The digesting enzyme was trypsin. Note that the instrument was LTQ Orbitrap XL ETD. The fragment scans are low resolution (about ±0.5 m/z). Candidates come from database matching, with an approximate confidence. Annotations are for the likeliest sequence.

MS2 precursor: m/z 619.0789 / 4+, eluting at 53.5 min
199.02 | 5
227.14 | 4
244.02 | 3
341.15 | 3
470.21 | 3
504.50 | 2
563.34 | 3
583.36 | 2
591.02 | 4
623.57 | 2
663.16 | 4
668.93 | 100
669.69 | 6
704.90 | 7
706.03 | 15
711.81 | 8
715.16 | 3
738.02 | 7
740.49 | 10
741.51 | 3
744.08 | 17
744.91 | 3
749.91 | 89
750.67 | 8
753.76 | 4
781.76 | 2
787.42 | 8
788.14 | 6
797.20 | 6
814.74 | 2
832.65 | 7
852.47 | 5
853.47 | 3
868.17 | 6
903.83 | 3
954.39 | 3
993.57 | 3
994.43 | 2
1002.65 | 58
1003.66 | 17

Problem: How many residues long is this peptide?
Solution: The peptide is 23 residues long.

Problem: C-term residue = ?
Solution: Arginine (R).

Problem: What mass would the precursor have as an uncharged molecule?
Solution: From (m/z − 1.00728) × 4 we get 2472.286 Da.

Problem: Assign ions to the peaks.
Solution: 227.14 b2, 341.15 b3, 470.21 b4, 623.57 y11 2+, 668.93 y19 3+, 704.90 y12 2+, 706.03 y20-H2O 3+ or y20-NH3 3+, 740.49 y13 2+, 744.08 y21-H2O 3+ or y21-NH3 3+, 749.91 y21 3+, 787.42 y22 3+, 797.20 y14 2+, 868.17 y16 2+, 1002.65 y19 2+

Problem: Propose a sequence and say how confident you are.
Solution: IINEPTAAAIAYGLDKVEDGKER
Certainty: 0.99